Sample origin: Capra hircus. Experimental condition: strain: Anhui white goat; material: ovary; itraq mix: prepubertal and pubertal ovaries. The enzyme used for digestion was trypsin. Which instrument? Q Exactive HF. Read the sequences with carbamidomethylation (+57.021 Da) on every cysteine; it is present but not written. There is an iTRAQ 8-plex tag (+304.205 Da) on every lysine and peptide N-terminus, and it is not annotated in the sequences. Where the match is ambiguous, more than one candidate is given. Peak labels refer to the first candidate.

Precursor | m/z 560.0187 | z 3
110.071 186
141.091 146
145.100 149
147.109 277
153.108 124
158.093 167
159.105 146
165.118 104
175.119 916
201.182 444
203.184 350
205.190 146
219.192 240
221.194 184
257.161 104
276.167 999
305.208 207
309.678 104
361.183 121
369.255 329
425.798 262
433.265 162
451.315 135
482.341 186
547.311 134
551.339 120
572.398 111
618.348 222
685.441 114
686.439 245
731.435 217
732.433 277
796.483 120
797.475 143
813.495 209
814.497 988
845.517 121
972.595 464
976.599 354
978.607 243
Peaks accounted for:
175.12  y1 +R
276.17  y2 +T
369.26  b1²⁺ +K
425.80  b2²⁺ +L
482.34  b3²⁺ +I
158.09  y1-NH3
305.21  tag ion
Potential peptides:
1. KLIVQPN(deam)TR	95%
Modifications: deamidation on N7
Mass error: -3.3 ppm
Intensity explained: 30%
Neutral mass: 1677.034 Da
Order not shown by the fragments: V4-N7